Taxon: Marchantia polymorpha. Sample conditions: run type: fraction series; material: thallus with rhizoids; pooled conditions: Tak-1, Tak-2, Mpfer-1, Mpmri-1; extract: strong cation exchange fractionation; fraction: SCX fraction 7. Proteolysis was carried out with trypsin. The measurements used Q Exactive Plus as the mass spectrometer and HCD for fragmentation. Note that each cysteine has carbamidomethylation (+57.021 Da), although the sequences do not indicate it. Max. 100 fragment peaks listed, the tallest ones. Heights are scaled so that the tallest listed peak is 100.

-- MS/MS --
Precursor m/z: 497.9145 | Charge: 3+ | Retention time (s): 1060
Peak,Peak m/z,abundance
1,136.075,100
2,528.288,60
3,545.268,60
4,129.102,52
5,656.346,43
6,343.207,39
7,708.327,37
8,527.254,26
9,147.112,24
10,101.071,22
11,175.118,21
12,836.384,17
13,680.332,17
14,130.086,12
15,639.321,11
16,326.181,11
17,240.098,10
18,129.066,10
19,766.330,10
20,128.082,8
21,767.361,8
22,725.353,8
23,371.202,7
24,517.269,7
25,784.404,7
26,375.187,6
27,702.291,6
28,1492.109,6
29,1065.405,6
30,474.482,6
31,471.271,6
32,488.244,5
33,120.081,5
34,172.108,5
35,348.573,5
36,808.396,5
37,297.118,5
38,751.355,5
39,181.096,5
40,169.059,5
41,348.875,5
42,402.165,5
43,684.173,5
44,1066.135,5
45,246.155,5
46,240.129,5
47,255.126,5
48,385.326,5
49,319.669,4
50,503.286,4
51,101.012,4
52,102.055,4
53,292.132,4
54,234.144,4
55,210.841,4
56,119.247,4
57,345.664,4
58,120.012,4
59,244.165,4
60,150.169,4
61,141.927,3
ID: RVDSSYQQGQPAR (almost certain, 99%)
Modifications: none
Formula: C61H98N22O22
Error: -0.6 ppm
Intensity explained: 64%
Residues whose order the peaks leave open: R1-D3
Explained peaks:
  101.07 imm Q
  136.08 imm Y
  172.11 y3^2
  175.12 y1
  246.16 y2
  326.18 y3-NH3
  343.21 y3
  345.66 b6-H2O^2
  371.20 b3
  471.27 y4
  517.27 a5
  527.25 b5-H2O
  528.29 y5
  545.27 b5
  639.32 y6-NH3
  656.35 y6
  680.33 a6
  708.33 b6
  784.40 y7
  808.40 a7
  836.38 b7